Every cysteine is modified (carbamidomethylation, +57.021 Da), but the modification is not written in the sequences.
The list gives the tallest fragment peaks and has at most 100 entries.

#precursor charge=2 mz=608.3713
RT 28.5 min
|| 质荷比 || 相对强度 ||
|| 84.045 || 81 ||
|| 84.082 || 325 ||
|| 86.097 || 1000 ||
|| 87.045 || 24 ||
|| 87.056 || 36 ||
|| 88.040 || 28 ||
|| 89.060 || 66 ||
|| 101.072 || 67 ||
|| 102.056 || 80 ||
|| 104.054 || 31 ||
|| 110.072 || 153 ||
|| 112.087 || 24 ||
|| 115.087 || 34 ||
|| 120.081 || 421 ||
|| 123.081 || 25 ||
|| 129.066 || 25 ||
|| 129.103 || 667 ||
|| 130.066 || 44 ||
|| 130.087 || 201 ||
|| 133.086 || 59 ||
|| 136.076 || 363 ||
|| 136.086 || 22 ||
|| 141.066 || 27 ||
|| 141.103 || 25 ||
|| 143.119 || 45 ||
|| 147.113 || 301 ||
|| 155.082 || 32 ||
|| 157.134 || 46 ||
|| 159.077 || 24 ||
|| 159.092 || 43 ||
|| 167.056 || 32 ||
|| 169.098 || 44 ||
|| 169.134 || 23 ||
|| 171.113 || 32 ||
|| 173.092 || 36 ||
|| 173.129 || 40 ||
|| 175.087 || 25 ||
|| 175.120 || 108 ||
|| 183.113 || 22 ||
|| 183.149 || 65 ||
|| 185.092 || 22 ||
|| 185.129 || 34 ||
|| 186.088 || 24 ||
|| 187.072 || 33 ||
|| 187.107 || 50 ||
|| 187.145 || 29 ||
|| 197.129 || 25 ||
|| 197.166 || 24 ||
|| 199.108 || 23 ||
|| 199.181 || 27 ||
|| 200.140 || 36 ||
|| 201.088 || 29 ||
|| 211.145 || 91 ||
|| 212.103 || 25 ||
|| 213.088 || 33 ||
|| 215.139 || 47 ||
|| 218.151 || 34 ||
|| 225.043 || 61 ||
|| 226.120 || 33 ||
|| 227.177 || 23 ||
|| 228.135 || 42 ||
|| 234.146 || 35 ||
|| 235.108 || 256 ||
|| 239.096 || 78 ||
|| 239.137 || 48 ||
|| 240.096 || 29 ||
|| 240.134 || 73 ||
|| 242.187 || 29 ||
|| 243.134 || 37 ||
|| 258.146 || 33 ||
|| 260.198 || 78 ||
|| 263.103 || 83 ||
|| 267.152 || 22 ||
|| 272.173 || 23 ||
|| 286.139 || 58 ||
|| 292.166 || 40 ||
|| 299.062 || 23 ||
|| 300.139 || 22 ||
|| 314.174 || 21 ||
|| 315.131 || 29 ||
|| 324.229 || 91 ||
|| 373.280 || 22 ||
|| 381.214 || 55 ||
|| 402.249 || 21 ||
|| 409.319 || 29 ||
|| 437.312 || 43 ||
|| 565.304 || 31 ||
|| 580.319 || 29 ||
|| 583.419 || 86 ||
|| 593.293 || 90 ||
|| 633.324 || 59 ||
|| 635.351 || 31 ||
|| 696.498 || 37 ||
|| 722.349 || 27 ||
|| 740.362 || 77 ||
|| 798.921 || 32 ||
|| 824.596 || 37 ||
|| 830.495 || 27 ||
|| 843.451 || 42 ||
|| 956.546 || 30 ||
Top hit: DFEKLPLLIK, 99%
Chemical formula: C59H98N12O15 | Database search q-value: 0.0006 | From protein: Aconitate hydratase A (acnA, A0A0K2G845) | Position in protein: 549-558 | Taxon: Nitrospira moscoviensis | Precursor neutral mass: 1214.728 Da
Peak identities: [(86.097, "imm L/I"), (129.103, "y1-H2O"), (120.081, "imm F"), (84.082, "imm K-NH3"), (147.113, "y1"), (235.108, "a2"), (130.087, "y1-NH3"), (324.229, "LPL internal"), (583.419, "y5"), (263.103, "b2"), (84.045, "imm E-H2O"), (102.056, "imm E"), (260.198, "y2"), (633.324, "b5"), (437.312, "LPLL internal"), (824.596, "y7"), (696.498, "y6"), (956.546, "b8"), (242.187, "y2-H2O"), (88.040, "a1"), (373.280, "y3")]

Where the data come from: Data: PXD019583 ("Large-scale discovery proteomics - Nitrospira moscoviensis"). This one is from Nitrospira moscoviensis. Soluble proteins: bead/sonication lysis, TCA precipitation, urea, DTT/IAM, trypsin, high pH RP fractionation (8 fractions). Membranes: French press, ultracentrifugation, DDM solubilisation, LysC/trypsin/chymotrypsin digests, Oasis HLB. Nano-LC DDA on Q Exactive Plus, duplicate injections. Experimental condition: strain: M-1; genome: NZ_CP011801.1; material: cells; medium: NOB mineral salts medium with nitrite; setting: membrane bioreactor, steady state; extract: membrane protein fraction (DDM solubilised). Proteolysis: trypsin.